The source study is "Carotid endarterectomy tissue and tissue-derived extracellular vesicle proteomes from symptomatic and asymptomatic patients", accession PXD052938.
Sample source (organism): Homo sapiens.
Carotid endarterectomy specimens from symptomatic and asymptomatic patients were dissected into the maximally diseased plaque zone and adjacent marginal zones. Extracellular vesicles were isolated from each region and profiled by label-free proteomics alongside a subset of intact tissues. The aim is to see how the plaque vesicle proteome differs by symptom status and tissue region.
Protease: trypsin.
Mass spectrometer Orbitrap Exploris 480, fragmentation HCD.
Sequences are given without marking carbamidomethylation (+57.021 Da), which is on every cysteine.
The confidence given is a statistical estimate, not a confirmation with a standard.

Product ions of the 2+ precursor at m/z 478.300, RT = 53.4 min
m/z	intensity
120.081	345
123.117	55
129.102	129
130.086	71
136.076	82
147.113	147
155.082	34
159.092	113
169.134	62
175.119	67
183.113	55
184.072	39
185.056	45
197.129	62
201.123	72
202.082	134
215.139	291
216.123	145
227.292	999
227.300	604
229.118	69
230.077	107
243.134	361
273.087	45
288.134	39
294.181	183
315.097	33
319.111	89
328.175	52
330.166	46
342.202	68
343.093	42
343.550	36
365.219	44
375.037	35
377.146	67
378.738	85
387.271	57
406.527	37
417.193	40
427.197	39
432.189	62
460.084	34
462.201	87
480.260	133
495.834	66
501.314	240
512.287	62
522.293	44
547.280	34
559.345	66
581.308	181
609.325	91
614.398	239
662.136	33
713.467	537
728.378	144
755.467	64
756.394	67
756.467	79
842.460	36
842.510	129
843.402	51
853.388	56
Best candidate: LEVLNVLR (prob. 0.99)
Intensity explained: 26%
Backbone bonds with an ion: 6 of 7
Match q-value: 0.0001
From protein: Leucine-rich repeat-containing protein 25 (LRRC25, Q8N386)
Location: 87-94
Protein's organism: Homo sapiens
Neutral mass: 954.585 Da
Fragment assignments:
120.081	345	?
123.117	55	?
129.102	129	?
130.086	71	?
136.076	82	?
147.113	147	?
155.082	34	?
159.092	113	?
169.134	62	?
175.119	67	y1+
183.113	55	?
184.072	39	?
185.056	45	?
197.129	62	?
201.123	72	?
202.082	134	?
215.139	291	a2+
216.123	145	?
227.292	999	?
227.300	604	?
229.118	69	?
230.077	107	?
243.134	361	b2+
273.087	45	?
288.134	39	?
294.181	183	?
315.097	33	?
319.111	89	?
328.175	52	?
330.166	46	?
342.202	68	b3+
343.093	42	?
343.550	36	?
365.219	44	?
375.037	35	?
377.146	67	?
378.738	85	?
387.271	57	y3+
406.527	37	?
417.193	40	?
427.197	39	?
432.189	62	?
460.084	34	?
462.201	87	?
480.260	133	?
495.834	66	?
501.314	240	y4+
512.287	62	?
522.293	44	?
547.280	34	?
559.345	66	?
581.308	181	?
609.325	91	?
614.398	239	y5+
662.136	33	?
713.467	537	y6+
728.378	144	?
755.467	64	?
756.394	67	?
756.467	79	?
842.460	36	?
842.510	129	y7+
843.402	51	?
853.388	56	?
Apparently also in the isolation window: NDFTWFK (2+, m/z 479.23): 147.11 y1+, 230.08 b2+, 294.18 y2+, 377.15 b3+, 480.26 y3+, 581.31 y4+, 728.38 y5+, 843.40 y6+